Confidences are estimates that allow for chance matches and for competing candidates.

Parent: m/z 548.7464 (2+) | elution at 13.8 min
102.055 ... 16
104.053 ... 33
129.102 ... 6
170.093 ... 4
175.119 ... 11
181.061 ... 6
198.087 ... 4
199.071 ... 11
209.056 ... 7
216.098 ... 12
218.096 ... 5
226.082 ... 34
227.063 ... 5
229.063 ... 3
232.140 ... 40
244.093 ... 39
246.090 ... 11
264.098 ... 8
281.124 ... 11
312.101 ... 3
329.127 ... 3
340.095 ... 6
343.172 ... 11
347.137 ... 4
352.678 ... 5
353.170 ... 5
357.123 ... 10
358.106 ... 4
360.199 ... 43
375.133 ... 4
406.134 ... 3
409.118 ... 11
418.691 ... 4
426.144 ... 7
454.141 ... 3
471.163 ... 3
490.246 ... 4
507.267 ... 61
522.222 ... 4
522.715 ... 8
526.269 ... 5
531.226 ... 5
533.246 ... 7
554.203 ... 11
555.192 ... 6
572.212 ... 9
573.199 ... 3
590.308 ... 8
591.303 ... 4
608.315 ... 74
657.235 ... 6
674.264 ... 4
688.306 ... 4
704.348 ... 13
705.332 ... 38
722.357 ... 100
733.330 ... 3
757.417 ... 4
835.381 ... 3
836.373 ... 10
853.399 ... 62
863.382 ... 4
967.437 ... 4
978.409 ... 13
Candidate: ENMNTFQGR
Reliability: very high, 99%
Modified residues: none
Molecular formula: C44H69N15O16S
Error: +1.4 ppm
Share of listed intensity explained: 78%
Explained peaks: 175.12 y1 | 232.14 y2 | 360.20 y3 | 507.27 y4 | 608.32 y5 | 722.36 y6 | 853.40 y7 | 967.44 y8 | 244.09 b2 | 375.13 b3 | 343.17 y3-NH3 | 590.31 y5-H2O | 704.35 y6-H2O | 705.33 y6-NH3 | 352.68 y6-H2O++ | 353.17 y6-NH3++ | 835.38 y7-H2O | 836.37 y7-NH3 | 418.69 y7-NH3++ | 226.08 b2-H2O | 227.06 b2-NH3 | 357.12 b3-H2O | 358.11 b3-NH3 | 471.16 b4-H2O | 572.21 b5-H2O | 573.20 b5-NH3 | 102.06 a1 | 216.10 a2 | 347.14 a3 | 218.10 int. NM-CO | 246.09 int. NM | 104.05 imm. M

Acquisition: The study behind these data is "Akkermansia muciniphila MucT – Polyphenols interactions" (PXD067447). Material from Akkermansia muciniphila ATCC BAA-835 was analysed. The sample: strain: MucT (ATCC BAA-835); material: cells; medium: basal medium; treatment: vehicle control; time: 21 h. The protein sample was treated with trypsin for digestion. The spectra come from Orbitrap Exploris 480, and fragmentation was by HCD.